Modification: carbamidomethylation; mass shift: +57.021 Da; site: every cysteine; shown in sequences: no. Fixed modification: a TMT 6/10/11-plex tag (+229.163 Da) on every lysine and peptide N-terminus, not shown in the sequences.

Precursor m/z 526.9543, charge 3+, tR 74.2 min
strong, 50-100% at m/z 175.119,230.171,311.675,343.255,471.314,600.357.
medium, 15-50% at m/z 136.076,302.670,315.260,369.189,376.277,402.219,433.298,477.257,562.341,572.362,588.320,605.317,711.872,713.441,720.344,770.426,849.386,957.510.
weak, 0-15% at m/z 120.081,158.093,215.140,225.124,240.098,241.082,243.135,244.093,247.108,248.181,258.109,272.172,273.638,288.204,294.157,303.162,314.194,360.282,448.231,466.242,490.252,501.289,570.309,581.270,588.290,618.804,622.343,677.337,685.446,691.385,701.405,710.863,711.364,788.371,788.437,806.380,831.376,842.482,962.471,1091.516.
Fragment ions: imm(Y) (136.076), y1-NH3 (158.093), y1 (175.119), int(EL-CO) (215.140), int(EL-H2O) (225.124), whole tag (230.171), int(QE-H2O) (240.098), int(EL) (243.135), int(DQ) (244.093), int(QE) (258.109), y4-NH3(2+) (303.162), y4(2+) (311.675), y2-NH3 (314.194), a1 (315.260), b1 (343.255), y5(2+) (369.189), int(QYR) (448.231), b2 (471.314), y3-NH3 (477.257), y7(2+) (490.252), a3 (572.362), b3 (600.357), y4-NH3 (605.317), y9(2+) (618.804), y4 (622.343), a4 (685.446), b4 (713.441), y5-NH3 (720.344), b5 (842.482), y6-NH3 (849.386), b6 (957.510), y7-NH3 (962.471), y8-NH3 (1091.516)
Sequence: LQELEDQYRR - 99%
Elemental formula: C65[13C]4H112N19[15N]O22
Calculated mass: 1577.8365 Da
Share of listed intensity explained: 67%
Protein: Kinesin-like protein KIF1A (Kif1a, P33173)
Residues: 642-651
Protein's organism: Mus musculus

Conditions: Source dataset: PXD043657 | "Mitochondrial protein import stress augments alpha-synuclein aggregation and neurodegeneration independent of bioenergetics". The sample originates from Mus musculus. Conditions of this sample: material: spinal cord, Triton X-100 insoluble fraction; extract: 0.5% Triton X-100 insoluble fraction. The digestion used trypsin. Run on Orbitrap Fusion Lumos.